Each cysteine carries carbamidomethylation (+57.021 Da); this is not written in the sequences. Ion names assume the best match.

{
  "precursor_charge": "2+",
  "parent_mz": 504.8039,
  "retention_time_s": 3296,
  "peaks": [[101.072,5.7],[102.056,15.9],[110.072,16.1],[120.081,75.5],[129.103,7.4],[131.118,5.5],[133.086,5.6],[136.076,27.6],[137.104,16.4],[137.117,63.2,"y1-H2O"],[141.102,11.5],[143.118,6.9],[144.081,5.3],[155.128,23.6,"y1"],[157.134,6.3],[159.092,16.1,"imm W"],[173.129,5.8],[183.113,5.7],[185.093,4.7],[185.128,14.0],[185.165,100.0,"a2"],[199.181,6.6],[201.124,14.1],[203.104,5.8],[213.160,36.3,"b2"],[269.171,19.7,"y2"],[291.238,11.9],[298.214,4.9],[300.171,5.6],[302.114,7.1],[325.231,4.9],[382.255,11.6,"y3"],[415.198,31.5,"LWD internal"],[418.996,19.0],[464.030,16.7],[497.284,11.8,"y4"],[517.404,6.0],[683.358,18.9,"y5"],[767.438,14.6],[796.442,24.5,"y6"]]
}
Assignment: LVLWDINK[Label:13C(6)15N(2)] 99%
Molecular formula: C42[13C]6H77N9[15N]2O12; Monoisotopic mass: 1007.5895 Da; Mass error: +3.7 ppm; Cleavages seen: 6 of 7; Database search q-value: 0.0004; Neutral mass: 1007.593 Da

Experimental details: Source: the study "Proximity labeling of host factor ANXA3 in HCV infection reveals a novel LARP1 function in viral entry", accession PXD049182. Conditions of this sample: organism: Homo sapiens; hepatitis C virus; strain: Huh7.5; material: cell lysate streptavidin pull-down; extract: biotinylated proteins, streptavidin enrichment, in-gel trypsin digest. The digesting enzyme was trypsin. The measurements used Q Exactive as the mass spectrometer and HCD for fragmentation.